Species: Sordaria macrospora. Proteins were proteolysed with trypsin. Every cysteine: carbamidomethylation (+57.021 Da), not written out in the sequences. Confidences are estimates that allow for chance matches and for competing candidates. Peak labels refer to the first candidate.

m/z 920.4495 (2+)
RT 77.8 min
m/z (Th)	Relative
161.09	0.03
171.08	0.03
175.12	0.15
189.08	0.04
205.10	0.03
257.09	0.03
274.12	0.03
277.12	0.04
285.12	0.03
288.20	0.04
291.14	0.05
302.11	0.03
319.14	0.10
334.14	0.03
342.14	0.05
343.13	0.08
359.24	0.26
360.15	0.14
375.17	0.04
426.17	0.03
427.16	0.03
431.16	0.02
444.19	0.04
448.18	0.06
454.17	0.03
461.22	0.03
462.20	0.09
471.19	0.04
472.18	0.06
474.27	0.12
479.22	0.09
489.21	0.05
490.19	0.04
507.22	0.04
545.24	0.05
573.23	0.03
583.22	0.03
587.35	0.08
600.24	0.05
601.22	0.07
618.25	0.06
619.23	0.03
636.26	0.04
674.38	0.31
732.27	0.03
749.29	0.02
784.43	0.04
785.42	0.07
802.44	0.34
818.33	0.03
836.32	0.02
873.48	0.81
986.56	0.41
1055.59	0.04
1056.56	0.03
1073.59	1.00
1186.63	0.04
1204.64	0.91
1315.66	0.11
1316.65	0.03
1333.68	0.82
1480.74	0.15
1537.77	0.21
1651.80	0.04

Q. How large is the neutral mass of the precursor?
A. 1838.884 Da, which is the difference m/z − 1.00728 multiplied by 2.

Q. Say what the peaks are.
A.
y1 +R	175.12
y2 +I	288.20
y3 +A	359.24
y4 +D	474.27
y5 +L	587.35
y6 +S	674.38
y7 +Q	802.44
y8 +A	873.48
y9 +L	986.56
y10 +S	1073.59
y11 +M	1204.64
y12 +E	1333.68
y13 +F	1480.74
y14 +G	1537.77
y15 +N	1651.80
b2 +ST	189.08
b4 +NG	360.15
b5 +F	507.22
b6 +E	636.26
y7-18	784.43
y7-17	785.42
y10-18	1055.59
y10-17	1056.56
y11-18	1186.63
y12-18	1315.66
y12-17	1316.65
b2-18	171.08
b3-18	285.12
b4-18	342.14
b4-17	343.13
b5-18	489.21
b5-17	490.19
b6-18	618.25
b6-17	619.23
b7-18	749.29
b8-18	836.32
a2	161.09
a5	479.22
GF internal	205.10
FE internal	277.12
NGF internal	319.14
GFE internal	334.14
NGFE internal	448.18

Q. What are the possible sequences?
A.
1) STNGFEMSLAQSLDAIR	0.99

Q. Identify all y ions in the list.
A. y1, y2, y3, y4, y5, y6, y7, y8, y9, y10, y11, y12, y13, y14 and y15.